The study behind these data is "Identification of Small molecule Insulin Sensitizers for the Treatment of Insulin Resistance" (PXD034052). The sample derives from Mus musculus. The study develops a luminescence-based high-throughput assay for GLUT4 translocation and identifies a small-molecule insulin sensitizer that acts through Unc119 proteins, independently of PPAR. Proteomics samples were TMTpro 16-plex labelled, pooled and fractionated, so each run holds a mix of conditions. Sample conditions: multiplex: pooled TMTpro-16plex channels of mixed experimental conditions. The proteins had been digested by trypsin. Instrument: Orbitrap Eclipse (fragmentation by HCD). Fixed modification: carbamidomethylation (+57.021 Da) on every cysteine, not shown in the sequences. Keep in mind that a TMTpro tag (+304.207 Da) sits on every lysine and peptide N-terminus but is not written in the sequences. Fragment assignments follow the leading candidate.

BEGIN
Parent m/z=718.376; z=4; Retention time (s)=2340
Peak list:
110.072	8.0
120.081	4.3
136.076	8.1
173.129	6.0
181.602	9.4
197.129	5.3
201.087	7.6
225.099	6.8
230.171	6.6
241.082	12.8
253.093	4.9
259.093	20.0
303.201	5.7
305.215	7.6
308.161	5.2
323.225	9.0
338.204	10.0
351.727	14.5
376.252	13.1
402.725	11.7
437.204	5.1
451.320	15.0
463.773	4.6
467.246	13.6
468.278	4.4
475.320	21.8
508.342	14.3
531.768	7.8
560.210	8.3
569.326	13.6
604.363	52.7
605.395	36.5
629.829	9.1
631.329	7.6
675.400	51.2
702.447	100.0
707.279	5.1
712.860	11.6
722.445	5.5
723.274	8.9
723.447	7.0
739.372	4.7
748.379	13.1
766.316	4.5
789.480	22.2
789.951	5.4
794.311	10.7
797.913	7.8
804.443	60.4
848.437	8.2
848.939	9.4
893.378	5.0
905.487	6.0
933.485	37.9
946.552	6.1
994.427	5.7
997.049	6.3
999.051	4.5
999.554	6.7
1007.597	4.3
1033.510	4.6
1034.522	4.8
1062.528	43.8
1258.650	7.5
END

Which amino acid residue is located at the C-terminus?
Lysine, K.

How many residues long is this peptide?
It contains 21 residues.

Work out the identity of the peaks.
y4: 702.45
b5: 804.44
b3: 604.36
b4: 675.40
b7: 1062.53
b6: 933.49
y3: 605.40
y5: 789.48
b2: 475.32
internal EE: 259.09
y1: 451.32
y4++: 351.73
y2: 508.34
b1: 376.25
y11++: 748.38
internal EE-H2O: 241.08
y10++: 712.86
y13++ iso1: 848.94
y13++: 848.44
immonium Y: 136.08
immonium H: 110.07
y12++: 797.91
y9++: 631.33
intact tag: 305.22
internal EA: 201.09
b9-H2O: 1258.65
internal HS: 225.10
a6: 905.49
y3++: 303.20
internal DH: 253.09
y11-H2O++: 739.37
y6++: 463.77

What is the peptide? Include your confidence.
AVEAEEELTVAYGYDHSPPGK (0.99)

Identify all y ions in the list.
y1, y2, y3, y4, y5, y6, y9, y10, y11, y12 and y13.

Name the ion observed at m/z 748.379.
At m/z 748.379: y11++, corresponding to the last 11 residues (AYGYDHSPPGK), charge 2+.